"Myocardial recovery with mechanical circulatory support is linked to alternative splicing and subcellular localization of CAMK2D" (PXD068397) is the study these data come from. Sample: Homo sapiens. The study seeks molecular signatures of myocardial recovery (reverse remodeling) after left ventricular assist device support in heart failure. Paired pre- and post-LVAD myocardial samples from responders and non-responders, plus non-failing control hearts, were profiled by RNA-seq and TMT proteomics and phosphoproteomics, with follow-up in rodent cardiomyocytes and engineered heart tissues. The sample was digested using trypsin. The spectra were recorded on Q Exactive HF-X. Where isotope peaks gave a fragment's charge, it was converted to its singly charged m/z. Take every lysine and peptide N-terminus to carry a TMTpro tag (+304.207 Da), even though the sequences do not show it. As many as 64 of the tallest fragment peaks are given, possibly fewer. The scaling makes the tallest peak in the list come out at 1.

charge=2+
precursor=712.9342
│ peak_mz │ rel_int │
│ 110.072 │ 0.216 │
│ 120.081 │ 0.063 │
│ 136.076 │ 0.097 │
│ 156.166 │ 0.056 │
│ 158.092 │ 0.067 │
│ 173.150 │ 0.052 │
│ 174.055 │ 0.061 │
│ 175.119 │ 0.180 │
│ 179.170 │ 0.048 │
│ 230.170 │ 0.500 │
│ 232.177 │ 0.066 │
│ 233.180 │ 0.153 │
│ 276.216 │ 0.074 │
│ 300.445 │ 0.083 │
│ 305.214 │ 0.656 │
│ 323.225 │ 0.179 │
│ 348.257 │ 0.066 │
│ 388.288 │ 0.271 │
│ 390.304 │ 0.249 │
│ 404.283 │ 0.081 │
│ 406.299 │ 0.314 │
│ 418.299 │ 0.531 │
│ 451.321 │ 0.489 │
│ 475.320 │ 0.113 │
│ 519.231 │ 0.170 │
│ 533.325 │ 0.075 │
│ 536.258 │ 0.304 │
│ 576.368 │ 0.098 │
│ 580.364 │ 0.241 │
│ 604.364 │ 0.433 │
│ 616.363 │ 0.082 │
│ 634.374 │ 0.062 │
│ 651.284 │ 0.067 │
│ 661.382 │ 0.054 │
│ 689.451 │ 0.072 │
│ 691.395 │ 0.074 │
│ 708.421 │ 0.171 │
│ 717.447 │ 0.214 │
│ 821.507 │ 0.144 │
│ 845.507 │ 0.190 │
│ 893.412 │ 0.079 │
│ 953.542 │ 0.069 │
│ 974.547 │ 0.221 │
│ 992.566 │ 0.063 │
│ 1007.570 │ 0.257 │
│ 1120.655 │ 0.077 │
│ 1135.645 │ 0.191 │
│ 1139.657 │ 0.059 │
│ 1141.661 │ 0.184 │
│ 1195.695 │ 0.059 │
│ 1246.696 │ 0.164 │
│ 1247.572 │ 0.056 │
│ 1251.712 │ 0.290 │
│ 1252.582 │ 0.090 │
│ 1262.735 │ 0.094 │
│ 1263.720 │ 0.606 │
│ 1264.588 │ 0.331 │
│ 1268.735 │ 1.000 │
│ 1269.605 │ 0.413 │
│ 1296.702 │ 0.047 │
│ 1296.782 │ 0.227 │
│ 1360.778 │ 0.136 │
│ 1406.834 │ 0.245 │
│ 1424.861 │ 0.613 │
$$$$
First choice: LGELQEK (almost certain)
Chemical formula: C51[13C]14H111N11[15N]4O19; Theoretical neutral mass: 1423.8532 Da; Precursor mass error: +0.5 ppm; Bond coverage: 6 of 6; Protein match: Golgin subfamily A member 2 (GOLGA2, Q08379); Protein positions: 584-590; Protein's organism: Homo sapiens; Neutral mass: 1423.854 Da
Fragment ions: intact tag at 305.214; a1 at 390.304; b1 at 418.299; y1 at 451.321; b2 at 475.320; a3 at 576.368; y2 at 580.364; b3 at 604.364; a4 at 689.451; y3-NH3 at 691.395; y3 at 708.421; b4 at 717.447; y4 at 821.507; b5 at 845.507; b6 at 974.547; y6 at 1007.570; prec at 1424.861